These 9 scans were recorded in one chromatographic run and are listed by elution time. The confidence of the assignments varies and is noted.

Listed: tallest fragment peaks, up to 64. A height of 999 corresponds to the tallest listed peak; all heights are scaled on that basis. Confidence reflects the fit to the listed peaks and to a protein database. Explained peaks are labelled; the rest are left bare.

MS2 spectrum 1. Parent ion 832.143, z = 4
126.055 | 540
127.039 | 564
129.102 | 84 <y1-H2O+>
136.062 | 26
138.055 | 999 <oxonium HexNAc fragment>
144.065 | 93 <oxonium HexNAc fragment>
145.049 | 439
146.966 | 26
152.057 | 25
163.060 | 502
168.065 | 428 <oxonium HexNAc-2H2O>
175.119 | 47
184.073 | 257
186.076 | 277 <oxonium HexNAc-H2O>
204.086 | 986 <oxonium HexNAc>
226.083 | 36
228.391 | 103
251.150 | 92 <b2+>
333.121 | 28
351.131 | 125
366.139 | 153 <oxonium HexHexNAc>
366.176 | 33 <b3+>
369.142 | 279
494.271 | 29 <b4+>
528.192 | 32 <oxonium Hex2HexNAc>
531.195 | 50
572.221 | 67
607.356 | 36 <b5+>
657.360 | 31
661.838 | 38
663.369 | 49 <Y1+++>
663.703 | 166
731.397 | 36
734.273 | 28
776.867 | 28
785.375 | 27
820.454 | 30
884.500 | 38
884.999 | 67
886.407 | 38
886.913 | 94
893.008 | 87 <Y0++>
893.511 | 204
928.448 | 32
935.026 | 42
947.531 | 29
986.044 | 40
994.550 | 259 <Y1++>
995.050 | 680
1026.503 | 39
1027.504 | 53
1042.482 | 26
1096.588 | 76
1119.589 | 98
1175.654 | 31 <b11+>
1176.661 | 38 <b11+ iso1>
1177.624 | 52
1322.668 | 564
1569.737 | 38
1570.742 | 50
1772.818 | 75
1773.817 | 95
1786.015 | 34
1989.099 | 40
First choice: LHDKINGQIGVHIVN[Glycan:HexNAc2Hex7]K - 0.90
Mods: an N-glycan of composition HexNAc2Hex7 on N15
Share of listed intensity explained: 38%

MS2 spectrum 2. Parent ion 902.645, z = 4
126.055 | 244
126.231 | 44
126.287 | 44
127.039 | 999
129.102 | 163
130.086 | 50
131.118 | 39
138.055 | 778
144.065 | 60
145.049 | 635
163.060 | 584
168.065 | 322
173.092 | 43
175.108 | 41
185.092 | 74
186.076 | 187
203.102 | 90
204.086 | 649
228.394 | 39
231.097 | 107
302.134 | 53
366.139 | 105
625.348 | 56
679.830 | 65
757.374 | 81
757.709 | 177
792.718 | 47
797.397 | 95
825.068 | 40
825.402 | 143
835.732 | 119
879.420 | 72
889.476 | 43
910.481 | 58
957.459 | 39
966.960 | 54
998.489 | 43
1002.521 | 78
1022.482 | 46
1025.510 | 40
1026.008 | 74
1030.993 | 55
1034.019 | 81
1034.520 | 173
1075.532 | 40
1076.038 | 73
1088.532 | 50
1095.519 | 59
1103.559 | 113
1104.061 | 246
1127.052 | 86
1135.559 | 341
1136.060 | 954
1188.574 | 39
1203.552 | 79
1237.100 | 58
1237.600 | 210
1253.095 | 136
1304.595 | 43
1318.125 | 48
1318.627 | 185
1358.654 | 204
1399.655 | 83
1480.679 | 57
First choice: unknown

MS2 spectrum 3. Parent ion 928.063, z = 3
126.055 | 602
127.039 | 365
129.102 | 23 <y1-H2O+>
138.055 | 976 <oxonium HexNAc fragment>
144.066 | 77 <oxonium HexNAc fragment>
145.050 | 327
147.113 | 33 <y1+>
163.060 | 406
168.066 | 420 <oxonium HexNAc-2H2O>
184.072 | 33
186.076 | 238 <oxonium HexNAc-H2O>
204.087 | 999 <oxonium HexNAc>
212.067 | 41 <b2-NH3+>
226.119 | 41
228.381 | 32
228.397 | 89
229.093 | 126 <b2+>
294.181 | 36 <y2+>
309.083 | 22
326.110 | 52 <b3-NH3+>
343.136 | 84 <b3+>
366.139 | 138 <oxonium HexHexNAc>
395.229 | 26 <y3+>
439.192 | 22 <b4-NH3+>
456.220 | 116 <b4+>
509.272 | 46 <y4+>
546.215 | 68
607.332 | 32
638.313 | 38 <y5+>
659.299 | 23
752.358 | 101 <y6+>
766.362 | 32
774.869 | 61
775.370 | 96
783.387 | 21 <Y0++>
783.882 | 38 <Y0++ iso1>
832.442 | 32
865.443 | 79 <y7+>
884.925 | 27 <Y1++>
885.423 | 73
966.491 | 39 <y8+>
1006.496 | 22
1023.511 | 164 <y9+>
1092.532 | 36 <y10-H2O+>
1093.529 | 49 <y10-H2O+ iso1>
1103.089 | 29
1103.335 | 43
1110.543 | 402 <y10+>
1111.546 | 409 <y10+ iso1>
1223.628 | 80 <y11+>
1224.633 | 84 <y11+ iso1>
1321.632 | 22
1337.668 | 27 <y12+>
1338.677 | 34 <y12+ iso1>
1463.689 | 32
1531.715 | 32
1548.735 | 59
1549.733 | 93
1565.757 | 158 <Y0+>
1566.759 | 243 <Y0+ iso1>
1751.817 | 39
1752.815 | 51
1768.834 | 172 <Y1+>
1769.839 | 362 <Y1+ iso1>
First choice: NNN[Glycan:HexNAc2Hex5]ISGTLNENTFK - 0.90
Mods: an N-glycan of composition HexNAc2Hex5 on N3
Share of listed intensity explained: 69%

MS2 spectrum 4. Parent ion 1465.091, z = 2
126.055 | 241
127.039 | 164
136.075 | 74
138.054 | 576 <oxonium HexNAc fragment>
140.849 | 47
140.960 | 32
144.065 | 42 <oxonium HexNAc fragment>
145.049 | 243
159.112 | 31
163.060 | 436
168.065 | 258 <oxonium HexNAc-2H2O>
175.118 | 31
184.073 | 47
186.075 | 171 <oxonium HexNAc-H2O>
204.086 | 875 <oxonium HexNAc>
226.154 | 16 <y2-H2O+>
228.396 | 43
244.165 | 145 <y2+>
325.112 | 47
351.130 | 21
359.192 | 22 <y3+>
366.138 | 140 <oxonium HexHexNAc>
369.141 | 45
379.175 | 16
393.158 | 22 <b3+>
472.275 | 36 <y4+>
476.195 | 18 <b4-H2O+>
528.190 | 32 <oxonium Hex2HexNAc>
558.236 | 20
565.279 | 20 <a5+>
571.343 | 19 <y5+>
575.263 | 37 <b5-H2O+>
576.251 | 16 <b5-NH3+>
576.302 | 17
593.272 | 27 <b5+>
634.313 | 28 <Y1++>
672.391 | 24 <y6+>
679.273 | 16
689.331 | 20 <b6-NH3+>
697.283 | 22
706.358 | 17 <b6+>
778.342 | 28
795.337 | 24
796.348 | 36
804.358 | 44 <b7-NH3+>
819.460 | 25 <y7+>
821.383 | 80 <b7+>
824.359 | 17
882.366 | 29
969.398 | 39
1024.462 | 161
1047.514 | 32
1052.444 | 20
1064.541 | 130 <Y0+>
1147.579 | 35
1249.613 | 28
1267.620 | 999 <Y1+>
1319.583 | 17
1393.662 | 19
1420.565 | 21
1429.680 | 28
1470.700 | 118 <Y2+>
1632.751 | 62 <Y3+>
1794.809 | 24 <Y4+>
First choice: MN[Glycan:HexNAc2Hex9]FTVLDPK - 0.90
Mods: an N-glycan of composition HexNAc2Hex9 on N2
Share of listed intensity explained: 66%

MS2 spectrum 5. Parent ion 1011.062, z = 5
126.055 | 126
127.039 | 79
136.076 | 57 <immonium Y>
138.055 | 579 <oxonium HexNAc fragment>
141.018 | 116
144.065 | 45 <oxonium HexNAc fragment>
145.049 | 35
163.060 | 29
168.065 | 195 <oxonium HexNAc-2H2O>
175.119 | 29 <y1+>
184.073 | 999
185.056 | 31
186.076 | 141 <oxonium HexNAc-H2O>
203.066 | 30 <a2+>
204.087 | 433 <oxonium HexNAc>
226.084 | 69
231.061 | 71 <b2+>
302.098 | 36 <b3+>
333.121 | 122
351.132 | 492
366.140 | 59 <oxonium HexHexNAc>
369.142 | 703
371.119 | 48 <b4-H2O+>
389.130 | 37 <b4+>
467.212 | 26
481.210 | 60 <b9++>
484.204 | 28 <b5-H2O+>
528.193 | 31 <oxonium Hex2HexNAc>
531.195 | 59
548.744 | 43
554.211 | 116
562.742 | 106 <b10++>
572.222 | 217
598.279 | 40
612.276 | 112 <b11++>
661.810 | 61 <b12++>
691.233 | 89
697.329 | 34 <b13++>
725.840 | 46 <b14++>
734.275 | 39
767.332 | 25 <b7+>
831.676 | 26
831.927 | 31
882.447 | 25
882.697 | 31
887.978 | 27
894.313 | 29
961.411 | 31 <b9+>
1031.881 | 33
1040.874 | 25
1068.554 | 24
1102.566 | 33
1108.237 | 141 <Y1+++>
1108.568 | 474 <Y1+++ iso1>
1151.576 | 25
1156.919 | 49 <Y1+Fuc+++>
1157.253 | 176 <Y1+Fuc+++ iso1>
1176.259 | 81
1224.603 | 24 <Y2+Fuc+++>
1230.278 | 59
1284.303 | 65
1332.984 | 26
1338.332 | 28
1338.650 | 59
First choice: DDASIQHGHYVVAGVPARN[Glycan:HexNAc4Hex6Fuc1]SSTNTLLAVAR as its M+1 isotope - 0.90
Mods: an N-glycan of composition HexNAc4Hex6Fuc1 on N19
Share of listed intensity explained: 44%

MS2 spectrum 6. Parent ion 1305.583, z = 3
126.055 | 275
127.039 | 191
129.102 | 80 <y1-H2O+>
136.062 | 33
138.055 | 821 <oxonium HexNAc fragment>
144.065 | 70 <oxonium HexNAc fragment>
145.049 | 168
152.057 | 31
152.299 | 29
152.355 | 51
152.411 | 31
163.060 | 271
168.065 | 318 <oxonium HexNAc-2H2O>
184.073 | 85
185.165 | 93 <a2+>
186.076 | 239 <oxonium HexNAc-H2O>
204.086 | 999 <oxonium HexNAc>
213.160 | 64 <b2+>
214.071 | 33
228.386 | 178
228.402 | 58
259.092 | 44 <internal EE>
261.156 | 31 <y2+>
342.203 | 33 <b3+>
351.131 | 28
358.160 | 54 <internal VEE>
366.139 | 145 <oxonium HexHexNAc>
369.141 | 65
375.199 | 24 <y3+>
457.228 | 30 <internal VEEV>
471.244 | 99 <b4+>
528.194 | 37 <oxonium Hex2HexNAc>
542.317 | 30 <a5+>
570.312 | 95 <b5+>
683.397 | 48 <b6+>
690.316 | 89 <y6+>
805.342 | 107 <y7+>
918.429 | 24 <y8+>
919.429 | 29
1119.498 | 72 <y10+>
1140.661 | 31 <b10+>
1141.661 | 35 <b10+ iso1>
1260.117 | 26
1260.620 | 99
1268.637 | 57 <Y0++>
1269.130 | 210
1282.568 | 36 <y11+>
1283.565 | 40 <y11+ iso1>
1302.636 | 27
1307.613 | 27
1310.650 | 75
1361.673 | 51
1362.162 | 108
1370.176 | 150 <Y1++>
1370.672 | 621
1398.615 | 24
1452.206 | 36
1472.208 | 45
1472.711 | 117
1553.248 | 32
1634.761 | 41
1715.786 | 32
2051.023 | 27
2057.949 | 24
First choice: IVEEVISEKLN[Glycan:HexNAc2Hex6]YSNIDSNNNNK - 0.90
Mods: an N-glycan of composition HexNAc2Hex6 on N11
Share of listed intensity explained: 56%

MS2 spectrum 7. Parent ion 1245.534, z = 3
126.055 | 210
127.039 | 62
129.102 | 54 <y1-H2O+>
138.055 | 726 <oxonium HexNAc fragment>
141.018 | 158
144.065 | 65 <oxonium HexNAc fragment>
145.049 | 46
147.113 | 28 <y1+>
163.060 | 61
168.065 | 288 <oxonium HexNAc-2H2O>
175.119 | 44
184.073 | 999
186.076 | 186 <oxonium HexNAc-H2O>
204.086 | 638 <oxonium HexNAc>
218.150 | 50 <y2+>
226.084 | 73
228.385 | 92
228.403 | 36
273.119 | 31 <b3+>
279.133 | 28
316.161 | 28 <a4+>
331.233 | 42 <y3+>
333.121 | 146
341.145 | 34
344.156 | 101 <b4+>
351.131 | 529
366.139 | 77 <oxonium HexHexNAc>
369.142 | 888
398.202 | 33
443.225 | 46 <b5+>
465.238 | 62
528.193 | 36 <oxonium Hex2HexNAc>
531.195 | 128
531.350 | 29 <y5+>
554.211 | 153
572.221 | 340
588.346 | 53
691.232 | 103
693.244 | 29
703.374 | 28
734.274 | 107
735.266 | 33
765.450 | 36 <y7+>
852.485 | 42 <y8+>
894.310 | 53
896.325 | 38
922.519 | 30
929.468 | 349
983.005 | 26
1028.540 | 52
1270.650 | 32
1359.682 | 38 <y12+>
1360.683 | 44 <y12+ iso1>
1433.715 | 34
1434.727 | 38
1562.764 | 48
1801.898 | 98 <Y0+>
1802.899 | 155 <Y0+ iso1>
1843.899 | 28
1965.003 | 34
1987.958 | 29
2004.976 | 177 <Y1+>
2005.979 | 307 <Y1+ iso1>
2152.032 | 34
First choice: GTNAVEYTN[Glycan:HexNAc4Hex6Fuc1]SSFSLLAK as its M+2 isotope - 0.90
Mods: an N-glycan of composition HexNAc4Hex6Fuc1 on N9
Share of listed intensity explained: 39%

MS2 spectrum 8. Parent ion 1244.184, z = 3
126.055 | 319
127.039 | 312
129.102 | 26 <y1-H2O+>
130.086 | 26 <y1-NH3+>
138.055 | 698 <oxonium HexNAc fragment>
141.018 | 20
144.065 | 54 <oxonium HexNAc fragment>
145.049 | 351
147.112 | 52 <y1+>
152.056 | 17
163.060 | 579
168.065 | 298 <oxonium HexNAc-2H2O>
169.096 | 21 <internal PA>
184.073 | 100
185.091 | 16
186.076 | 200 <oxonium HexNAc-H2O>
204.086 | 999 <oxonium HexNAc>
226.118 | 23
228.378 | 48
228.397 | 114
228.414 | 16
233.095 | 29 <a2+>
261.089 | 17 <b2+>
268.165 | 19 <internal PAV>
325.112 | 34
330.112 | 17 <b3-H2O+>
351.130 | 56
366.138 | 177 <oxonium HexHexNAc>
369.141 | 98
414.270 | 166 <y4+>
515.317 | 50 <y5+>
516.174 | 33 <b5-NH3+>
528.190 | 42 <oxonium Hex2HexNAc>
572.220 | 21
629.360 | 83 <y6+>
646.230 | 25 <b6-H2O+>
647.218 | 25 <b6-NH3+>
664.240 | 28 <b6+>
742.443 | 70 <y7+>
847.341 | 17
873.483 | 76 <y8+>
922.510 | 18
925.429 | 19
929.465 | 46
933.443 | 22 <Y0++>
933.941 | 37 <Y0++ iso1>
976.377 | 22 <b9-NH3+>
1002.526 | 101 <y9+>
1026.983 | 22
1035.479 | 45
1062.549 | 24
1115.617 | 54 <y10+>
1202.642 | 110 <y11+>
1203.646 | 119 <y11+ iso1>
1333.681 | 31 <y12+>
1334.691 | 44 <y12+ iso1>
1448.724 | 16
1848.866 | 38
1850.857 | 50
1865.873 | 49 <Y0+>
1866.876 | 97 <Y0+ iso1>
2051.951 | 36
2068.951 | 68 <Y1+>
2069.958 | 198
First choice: EMSAN[Glycan:HexNAc2Hex9]MSLEMLNTPAVK - 0.90
Mods: an N-glycan of composition HexNAc2Hex9 on N5
Share of listed intensity explained: 60%

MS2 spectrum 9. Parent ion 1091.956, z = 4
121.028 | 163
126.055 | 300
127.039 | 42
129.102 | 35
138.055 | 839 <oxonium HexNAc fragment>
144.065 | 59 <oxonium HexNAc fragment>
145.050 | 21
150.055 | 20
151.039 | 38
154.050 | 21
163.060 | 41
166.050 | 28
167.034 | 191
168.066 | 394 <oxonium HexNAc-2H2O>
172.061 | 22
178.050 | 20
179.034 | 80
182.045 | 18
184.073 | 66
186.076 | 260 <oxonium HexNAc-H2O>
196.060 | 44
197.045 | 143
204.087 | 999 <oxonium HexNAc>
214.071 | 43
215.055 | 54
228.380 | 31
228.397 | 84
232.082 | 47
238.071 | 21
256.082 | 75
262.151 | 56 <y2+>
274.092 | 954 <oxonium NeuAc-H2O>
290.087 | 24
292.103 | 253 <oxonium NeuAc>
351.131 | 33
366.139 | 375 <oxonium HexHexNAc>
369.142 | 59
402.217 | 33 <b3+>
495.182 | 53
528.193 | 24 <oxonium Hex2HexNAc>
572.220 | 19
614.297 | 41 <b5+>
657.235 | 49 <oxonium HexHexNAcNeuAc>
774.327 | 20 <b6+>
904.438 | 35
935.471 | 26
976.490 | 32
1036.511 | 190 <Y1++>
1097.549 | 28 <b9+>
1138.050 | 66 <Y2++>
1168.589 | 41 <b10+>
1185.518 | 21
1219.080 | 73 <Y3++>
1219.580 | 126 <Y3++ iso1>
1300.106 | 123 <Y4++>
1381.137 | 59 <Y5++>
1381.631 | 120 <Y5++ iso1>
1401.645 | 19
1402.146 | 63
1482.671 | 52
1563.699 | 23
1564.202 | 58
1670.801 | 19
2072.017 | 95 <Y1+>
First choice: KLC[Carbamidomethyl]PDC[Carbamidomethyl]PLLAPLN[Glycan:HexNAc4Hex5NeuAc3]DSR - 0.90
Mods: carbamidomethylation on C3, carbamidomethylation on C6 and an N-glycan of composition HexNAc4Hex5NeuAc3 on N13
Share of listed intensity explained: 71%

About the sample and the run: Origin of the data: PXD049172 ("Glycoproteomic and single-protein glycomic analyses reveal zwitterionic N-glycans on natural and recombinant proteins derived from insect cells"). The study covers Spodoptera frugiperda and Trichoplusia ni. Qualitative glycoproteomic survey of the native N-glycoproteome of insect cell lines used for recombinant protein production, looking for non-human glycan features such as phosphorylcholine and glucuronic acid. Whole-cell tryptic digests were enriched for glycopeptides by ion-pairing HILIC, and individual fractions were analysed by LC-MS/MS. These runs are fractions of a single pooled Sf9 sample. Digested with trypsin. Acquisition instrument: Orbitrap Exploris 480.